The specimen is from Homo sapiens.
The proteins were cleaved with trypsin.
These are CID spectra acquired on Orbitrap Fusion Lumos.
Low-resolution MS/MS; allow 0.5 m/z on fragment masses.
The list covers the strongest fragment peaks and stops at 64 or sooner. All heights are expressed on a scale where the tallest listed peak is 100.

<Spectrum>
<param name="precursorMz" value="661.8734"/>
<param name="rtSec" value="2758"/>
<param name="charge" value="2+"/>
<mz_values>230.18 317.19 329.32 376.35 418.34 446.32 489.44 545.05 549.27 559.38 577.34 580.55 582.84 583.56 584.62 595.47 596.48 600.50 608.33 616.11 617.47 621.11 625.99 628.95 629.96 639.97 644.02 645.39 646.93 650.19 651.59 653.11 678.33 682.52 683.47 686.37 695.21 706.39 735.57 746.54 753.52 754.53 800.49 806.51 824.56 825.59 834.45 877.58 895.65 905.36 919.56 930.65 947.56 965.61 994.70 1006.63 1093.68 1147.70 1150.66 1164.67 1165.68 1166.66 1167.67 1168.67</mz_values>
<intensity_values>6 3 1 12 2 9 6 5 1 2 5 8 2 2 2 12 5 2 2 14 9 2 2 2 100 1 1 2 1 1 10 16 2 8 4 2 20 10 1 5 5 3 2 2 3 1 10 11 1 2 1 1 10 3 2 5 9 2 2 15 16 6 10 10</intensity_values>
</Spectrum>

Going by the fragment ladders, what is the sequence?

Neutral mass 1321.732 Da (precursor m/z 661.8734, 2+).

y ladder (C-terminus first), start = water + proton (19.018):
y1 376.35: +357.33 = K(+229.16)
y2 489.44: +113.09 = L/I
y3 617.47: +128.03 = Q
y4 746.54: +129.07 = E
y5 877.58: +131.04 = M
y6 1006.63: +129.05 = E
Interval from the last y ion to the full peptide (MH+): 316.11 = S with the terminal +229.16

b series, N-terminal end first, starting from the mass of a proton (1.007):
b1 317.19: +316.18 = S with the terminal +229.16
b2 446.32: +129.13 = E
b3 577.34: +131.02 = M
b4 706.39: +129.05 = E
b5 834.45: +128.06 = Q
b6 947.56: +113.11 = L/I
(MH+ - H2O) less the final b ion: 357.17 = K(+229.16)

The assignment is [TMT6plex]-SEMEQLK[TMT6plex], and calculation gives its mass as 1321.732 Da. Note that the steps do not separate L from I.

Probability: 0.99
Fragment annotation: 317.19 b1, 376.35 y1, 418.34 a2, 446.32 b2, 489.44 y2, 577.34 b3, 617.47 y3, 653.11 precursor-H2O^2, 678.33 a4, 706.39 b4, 746.54 y4, 834.45 b5, 877.58 y5, 947.56 b6, 1006.63 y6